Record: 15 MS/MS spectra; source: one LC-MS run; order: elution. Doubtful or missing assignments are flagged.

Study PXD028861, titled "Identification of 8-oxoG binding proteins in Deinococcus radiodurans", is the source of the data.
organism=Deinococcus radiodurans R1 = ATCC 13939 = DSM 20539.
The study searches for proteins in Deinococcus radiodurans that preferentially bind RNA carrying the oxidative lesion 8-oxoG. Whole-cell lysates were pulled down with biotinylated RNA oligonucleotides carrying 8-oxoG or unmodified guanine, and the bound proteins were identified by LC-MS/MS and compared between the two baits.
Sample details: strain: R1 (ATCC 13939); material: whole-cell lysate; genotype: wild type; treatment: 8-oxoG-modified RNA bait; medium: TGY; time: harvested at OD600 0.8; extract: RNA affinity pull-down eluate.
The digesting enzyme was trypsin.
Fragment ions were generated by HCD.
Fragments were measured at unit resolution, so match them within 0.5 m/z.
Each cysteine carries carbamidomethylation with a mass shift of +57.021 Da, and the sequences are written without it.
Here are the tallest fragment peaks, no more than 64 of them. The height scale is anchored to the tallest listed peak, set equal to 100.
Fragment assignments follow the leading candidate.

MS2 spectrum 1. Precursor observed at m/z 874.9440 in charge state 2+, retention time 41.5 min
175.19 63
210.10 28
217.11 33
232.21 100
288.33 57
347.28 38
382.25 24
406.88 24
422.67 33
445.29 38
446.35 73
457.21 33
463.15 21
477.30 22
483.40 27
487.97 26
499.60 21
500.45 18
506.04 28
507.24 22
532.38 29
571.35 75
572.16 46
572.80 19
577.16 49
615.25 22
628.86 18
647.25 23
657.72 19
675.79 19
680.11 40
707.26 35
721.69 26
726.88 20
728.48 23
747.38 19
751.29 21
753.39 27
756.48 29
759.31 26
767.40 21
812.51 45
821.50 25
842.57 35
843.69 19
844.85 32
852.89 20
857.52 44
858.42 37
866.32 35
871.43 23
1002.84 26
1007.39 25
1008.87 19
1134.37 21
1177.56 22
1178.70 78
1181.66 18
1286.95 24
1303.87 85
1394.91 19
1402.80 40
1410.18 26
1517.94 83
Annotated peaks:
175.19,y1 +R
232.21,y2 +G
347.28,y3 +N(+0.98)
446.35,y4 +V
747.38,y7 +VSD
1178.70,y12
571.35,b5
1303.87,b13
1402.80,b14 +V
1517.94,b15 +N(+0.98)
866.32,precursor-18^2
Candidate: RVVTDSGTSVVSDVN(+0.98)GR, near certain, 99%
Formula: C70H121N23O29
Precursor error: +1.9 ppm
Explained intensity: 32%
Protein match: DNA-directed RNA polymerase subunit beta (rpoB, Q9RVV9)
Location: 616-632

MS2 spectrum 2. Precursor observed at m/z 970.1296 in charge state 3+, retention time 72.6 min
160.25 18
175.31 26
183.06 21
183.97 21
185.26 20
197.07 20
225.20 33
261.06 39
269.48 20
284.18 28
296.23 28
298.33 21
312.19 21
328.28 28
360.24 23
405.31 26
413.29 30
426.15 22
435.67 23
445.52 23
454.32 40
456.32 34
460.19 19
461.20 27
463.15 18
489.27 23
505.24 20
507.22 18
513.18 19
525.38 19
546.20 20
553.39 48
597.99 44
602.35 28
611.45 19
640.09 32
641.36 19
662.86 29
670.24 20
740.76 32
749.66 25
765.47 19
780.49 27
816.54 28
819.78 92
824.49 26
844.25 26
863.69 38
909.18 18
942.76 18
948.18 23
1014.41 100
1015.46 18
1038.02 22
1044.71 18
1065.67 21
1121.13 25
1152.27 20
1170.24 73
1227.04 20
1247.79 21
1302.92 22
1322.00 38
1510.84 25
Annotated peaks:
454.32,y4
284.18,y5^2 +I
863.69,y8 +AKP
819.78,y15^2
1014.41,y18^2 +PYE
1121.13,y20^2 +VD
780.49,y21^3 +P
1227.04,y22^2 +N
456.32,b5
553.39,b6-17
Candidate: GAVDLNPVDPYEPNDTM(+15.99)AEAKPISYGK as its M+1 isotope, toss-up, 55%; else GAVDLNPVDPYEPN(+0.98)DTM(+15.99)AEAKPISYGK, long shot, 5%

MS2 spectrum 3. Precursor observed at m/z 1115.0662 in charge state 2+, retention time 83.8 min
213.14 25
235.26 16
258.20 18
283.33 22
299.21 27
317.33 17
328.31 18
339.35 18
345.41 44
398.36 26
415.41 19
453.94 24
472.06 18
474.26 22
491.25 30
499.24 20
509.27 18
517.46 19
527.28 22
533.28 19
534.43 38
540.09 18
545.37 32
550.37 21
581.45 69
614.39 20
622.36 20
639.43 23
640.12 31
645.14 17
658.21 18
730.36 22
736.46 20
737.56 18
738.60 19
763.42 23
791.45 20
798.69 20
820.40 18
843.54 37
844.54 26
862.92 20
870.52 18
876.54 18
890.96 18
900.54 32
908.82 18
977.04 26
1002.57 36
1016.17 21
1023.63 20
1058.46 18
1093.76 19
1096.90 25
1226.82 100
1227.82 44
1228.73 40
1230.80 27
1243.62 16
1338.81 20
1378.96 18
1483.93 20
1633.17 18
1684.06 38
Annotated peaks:
491.25,y5
1058.46,y10
1226.82,y12 +PA
1483.93,y14 +QE
1684.06,y16 +LS
345.41,b3 +TEN
545.37,b5 +TV
658.21,b6 +L
1002.57,b9 +SQE
1338.81,y13-17
213.14,b2-18
328.31,b3-17
527.28,b5-18
317.33,a3
517.46,a5
1227.82,y12 isotope
Candidate: TENTVLSQEPAPWANVTVGSK as its M+1 isotope, likely, 70%

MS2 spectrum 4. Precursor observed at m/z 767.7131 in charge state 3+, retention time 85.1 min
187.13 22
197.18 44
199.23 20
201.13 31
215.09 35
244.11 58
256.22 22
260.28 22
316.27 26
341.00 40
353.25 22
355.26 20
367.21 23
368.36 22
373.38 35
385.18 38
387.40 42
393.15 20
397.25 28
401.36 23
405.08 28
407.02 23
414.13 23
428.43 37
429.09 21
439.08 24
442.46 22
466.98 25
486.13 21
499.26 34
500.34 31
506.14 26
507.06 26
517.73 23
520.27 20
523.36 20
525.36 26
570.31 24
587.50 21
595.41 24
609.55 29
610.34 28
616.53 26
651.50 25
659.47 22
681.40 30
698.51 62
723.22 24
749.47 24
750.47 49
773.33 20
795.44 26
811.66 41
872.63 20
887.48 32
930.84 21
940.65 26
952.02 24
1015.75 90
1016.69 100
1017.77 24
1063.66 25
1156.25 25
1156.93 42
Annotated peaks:
260.28,y2 +LK
428.43,y4 +PA
499.26,y5 +A
698.51,y7 +AQ
811.66,y8 +L
940.65,y9 +E
681.40,b6
609.55,y6-18
187.13,b2-18
Candidate: M(+15.99)GDYVVHVAEDGAELAQAPALK as its M+1 isotope, likely, 75%

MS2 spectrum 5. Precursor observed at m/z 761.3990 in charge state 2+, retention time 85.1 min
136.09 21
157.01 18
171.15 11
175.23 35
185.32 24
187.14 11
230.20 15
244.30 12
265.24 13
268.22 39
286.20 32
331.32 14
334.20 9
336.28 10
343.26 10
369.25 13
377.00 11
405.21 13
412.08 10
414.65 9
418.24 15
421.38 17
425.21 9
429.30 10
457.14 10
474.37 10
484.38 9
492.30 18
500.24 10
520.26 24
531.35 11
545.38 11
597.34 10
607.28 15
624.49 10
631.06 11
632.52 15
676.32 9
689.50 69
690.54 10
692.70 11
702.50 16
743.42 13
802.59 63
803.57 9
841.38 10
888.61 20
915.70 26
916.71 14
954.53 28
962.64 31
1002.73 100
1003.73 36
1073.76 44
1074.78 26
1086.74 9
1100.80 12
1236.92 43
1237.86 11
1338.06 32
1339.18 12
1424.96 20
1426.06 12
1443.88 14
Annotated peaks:
175.23,y1 +R
418.24,y3 +QD
531.35,y4 +I
632.52,y5 +T
689.50,y6 +G
802.59,y7 +L
915.70,y8 +I
1002.73,y9 +S
1073.76,y10 +A
1236.92,y11 +Y
1338.06,y12 +T
1424.96,y13 +S
185.32,b2 +PS
286.20,b3 +T
520.26,b5 +YA
607.28,b6 +S
268.22,b3-18
702.50,b7-18
1086.74,b11-18
421.38,a4
492.30,a5
136.09,Y immonium
690.54,y6 isotope
803.57,y7 isotope
916.71,y8 isotope
1003.73,y9 isotope
1074.78,y10 isotope
1237.86,y11 isotope
1339.18,y12 isotope
1426.06,y13 isotope
Candidate: PSTYASILGTIQDR, near certain, 99%
Formula: C66H108N18O23
Precursor error: -0.0 ppm
Explained intensity: 66%
Protein match: DNA topoisomerase 1 (topA, Q9RUL0)
Location: 563-576

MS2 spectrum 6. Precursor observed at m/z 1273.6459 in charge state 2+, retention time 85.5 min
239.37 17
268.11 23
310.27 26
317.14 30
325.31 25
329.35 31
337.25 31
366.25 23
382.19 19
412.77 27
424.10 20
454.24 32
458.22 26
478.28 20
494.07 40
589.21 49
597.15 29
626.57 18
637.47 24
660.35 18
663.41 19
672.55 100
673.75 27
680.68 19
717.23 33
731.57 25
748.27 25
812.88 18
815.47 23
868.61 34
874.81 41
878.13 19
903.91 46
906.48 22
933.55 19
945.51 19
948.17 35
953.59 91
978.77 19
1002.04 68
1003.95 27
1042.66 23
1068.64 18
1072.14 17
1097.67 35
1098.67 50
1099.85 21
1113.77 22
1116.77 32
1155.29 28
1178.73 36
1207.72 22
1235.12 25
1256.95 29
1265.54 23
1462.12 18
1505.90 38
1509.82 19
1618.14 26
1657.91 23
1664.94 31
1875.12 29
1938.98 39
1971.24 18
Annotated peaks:
317.14,y3 +AAR
672.55,y7
1097.67,y11
1505.90,y15
933.55,y19^2
310.27,b3 +LPV
680.68,b7
868.61,b9 +MG
1207.72,y25-18^2
673.75,y7 isotope
Candidate: LPVALDAMGGDHGLTPNVDGAVQAAR as its M+1 isotope, toss-up, 50%

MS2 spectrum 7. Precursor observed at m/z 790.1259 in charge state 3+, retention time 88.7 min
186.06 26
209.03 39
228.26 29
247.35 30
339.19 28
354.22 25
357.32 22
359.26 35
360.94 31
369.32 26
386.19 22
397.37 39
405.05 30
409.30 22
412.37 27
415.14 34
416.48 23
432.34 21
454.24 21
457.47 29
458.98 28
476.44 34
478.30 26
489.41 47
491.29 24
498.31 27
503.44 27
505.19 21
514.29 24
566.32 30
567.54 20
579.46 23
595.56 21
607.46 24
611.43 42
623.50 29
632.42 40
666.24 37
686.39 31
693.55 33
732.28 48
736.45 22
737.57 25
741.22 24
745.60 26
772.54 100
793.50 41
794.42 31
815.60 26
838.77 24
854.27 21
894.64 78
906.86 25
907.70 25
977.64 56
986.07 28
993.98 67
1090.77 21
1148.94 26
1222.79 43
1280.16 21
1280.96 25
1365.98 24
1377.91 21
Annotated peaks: none made
Candidate: no reliable match

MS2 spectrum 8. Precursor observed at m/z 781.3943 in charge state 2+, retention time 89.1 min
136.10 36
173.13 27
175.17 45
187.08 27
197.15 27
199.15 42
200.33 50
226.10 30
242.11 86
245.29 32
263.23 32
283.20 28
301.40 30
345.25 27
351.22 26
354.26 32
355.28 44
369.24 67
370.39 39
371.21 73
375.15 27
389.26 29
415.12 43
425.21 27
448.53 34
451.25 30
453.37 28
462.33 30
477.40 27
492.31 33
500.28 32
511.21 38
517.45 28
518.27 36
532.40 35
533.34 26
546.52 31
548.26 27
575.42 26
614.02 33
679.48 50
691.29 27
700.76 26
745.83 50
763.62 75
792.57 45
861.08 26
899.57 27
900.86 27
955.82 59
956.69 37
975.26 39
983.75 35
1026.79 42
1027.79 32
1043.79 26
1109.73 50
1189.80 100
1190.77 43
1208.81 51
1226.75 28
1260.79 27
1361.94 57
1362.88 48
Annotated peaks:
175.17,y1 +R
369.24,y3 +PP
532.40,y4 +Y
679.48,y5 +F
792.57,y6 +L
955.82,y7 +Y
1026.79,y8 +A
1189.80,y9 +Y
1260.79,y10 +A
1361.94,y11 +T
745.83,y12^2 +Q
200.33,b2 +AQ
301.40,b3 +T
283.20,b3-18
354.26,b4-18
355.28,b4-17
517.45,b5-18
136.10,Y immonium
956.69,y7 isotope
1027.79,y8 isotope
1190.77,y9 isotope
1362.88,y11 isotope
Candidate: AQTAYAYLFYPPR as its M+1 isotope, near certain, 99%
Formula: C76H105N17O19
Explained intensity: 40%
Protein match: Transcription-repair-coupling factor (mfd, Q9RU62)
Location: 821-833

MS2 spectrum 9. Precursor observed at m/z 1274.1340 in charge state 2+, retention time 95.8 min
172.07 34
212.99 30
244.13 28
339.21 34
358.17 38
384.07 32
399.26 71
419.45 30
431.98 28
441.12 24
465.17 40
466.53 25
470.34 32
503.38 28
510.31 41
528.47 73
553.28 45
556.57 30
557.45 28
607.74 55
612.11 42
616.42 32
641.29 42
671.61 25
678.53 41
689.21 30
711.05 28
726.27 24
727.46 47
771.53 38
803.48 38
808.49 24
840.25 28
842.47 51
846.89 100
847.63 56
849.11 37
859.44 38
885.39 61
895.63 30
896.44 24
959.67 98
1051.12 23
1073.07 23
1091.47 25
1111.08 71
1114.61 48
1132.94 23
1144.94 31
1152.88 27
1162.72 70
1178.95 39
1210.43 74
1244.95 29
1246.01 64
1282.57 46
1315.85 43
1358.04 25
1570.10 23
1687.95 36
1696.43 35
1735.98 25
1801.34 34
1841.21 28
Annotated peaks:
678.53,y6
959.67,y9 +LPA
1244.95,y12 +TAL
1315.85,y13 +A
1687.95,y17
859.44,b8
842.47,b8-17
Candidate: QEGETSNLDDAAATALLPATSLTTR as its M+1 isotope, very likely, 90%
Formula: C105H176N30O43
Explained intensity: 13%
Protein match: Outer membrane protein (DR_0379, Q9RXD5)
Location: 618-642

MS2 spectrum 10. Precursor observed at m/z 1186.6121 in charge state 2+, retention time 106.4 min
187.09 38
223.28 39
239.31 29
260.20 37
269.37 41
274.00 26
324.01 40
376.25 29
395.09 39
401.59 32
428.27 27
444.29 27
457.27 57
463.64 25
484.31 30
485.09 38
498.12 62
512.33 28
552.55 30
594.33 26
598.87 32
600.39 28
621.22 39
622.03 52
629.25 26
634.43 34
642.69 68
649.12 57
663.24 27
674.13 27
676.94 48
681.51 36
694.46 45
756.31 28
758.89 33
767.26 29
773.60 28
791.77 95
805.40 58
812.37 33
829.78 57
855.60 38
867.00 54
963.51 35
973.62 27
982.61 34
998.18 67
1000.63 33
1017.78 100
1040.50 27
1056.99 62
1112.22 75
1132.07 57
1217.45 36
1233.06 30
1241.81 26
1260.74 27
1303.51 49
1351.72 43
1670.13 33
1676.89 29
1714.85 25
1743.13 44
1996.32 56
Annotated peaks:
1017.78,y10
1743.13,y16
187.09,b2 +AD
274.00,b3 +S
629.25,b7
1000.63,b10 +WNA
1241.81,b12 +LQ
484.31,b5-17
982.61,b10-18
1676.89,b17-17
Candidate: ADSLNAGWNALQLPNGAGAVYLR as its M+1 isotope, toss-up, 55%

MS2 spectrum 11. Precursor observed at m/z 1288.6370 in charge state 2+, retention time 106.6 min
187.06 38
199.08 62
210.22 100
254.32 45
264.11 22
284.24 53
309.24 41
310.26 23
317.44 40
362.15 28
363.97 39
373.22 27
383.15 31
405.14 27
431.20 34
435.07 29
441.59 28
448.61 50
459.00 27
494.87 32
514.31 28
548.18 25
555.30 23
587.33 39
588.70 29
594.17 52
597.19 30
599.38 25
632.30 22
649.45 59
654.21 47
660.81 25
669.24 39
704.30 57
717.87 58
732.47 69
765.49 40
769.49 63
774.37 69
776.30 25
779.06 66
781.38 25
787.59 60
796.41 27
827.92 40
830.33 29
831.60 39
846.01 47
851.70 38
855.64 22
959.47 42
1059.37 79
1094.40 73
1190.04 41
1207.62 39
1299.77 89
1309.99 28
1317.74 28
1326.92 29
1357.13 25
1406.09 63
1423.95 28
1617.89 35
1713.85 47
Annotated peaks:
669.24,y5
855.64,y7 +SV
1317.74,y11
187.06,b2 +DA
548.18,b5 +M(+15.99)VD
732.47,b7 +LA
959.47,b10 +LGG
405.14,a4
Candidate: DAM(+15.99)VDLALGGLGEPTYTSVYPVYK as its M+1 isotope, very likely, 85%
Formula: C117H179N25O38S
Explained intensity: 11%
Protein match: Probable ABC transporter-binding protein DR_1571 (DR_1571, Q9RU24)
Location: 343-366

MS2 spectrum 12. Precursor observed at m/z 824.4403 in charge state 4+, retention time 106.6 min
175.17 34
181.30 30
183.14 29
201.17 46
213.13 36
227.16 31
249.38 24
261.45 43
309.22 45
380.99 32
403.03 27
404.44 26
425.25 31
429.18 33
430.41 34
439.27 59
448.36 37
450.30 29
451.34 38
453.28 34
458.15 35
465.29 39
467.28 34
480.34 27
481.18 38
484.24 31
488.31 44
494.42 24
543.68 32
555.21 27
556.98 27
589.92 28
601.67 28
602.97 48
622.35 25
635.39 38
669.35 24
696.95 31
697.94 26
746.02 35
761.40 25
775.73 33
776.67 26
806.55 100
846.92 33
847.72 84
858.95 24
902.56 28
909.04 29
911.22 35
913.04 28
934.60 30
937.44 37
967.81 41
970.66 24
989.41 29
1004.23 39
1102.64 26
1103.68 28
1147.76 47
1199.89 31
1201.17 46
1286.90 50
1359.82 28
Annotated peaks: none made
Candidate: unknown

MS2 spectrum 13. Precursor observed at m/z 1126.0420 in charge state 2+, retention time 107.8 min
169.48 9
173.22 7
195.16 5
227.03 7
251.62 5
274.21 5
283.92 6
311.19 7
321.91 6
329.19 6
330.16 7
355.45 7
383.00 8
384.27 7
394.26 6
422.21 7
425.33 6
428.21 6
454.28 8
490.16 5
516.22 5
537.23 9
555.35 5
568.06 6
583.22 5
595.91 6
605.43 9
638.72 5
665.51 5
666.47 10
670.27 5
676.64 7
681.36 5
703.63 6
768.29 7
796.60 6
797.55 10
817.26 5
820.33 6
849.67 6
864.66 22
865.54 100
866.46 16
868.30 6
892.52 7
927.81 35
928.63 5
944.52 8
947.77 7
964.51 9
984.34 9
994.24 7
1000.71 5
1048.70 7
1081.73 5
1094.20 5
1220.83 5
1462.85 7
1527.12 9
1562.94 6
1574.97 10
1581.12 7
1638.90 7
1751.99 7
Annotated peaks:
665.51,y5
670.27,y11^2
1638.90,y14 +LDA
1751.99,y15 +L
428.21,b5
Candidate: VAAGEALLDADM(+15.99)AQNVLDDFR as its M+1 isotope, long shot, 30%

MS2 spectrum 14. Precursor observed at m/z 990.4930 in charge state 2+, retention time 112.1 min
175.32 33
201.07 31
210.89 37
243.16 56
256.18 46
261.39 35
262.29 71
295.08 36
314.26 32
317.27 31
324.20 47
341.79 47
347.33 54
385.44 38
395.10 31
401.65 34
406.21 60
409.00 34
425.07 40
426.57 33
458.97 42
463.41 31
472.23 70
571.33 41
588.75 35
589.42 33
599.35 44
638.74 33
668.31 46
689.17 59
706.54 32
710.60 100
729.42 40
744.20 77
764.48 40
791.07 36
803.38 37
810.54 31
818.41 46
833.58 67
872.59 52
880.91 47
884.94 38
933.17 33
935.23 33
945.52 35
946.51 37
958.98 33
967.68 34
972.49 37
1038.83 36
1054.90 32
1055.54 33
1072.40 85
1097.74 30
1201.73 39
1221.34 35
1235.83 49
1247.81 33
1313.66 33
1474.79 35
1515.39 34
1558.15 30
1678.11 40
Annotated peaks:
710.60,y6
967.68,y9 +SAV
1054.90,y10 +S
1201.73,y11 +F
1474.79,y14 +SDA
406.21,b3 +YNQ
Candidate: YNQVSDAFSSAVYSVLTK as its M+1 isotope, very likely, 85%
Formula: C89H135N21O30
Explained intensity: 11%
Protein match: Probable ABC transporter-binding protein DR_1438 (DR_1438, Q9RUE8)
Location: 380-397

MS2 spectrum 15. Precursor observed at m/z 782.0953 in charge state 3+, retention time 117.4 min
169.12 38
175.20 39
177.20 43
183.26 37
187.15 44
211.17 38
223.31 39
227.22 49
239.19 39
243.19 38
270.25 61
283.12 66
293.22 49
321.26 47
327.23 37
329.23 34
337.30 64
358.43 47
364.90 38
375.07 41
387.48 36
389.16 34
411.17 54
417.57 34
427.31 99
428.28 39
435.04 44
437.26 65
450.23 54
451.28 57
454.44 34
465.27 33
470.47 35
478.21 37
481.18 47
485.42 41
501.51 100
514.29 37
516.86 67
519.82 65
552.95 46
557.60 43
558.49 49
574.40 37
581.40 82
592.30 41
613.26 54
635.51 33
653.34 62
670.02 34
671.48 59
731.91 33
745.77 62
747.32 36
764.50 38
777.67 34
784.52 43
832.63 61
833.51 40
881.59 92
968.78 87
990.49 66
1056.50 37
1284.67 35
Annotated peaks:
175.20,y1 +R
501.51,y4 +VVQ
558.49,y5 +G
671.48,y6 +L
784.52,y7 +I
881.59,y8 +P
968.78,y9 +S
592.30,y11^2 +TL
764.50,y14^2 +PFT
283.12,b3 +ANP
653.34,b7
581.40,b11^2
731.91,b14^2 +TLS
Candidate: ANPAIADYPFTTLSPILGVVQR as its M+1 isotope, near certain, 99%
Formula: C108H171N27O31
Explained intensity: 26%
Protein match: GTPase Obg (obg, Q9RY66)
Location: 182-203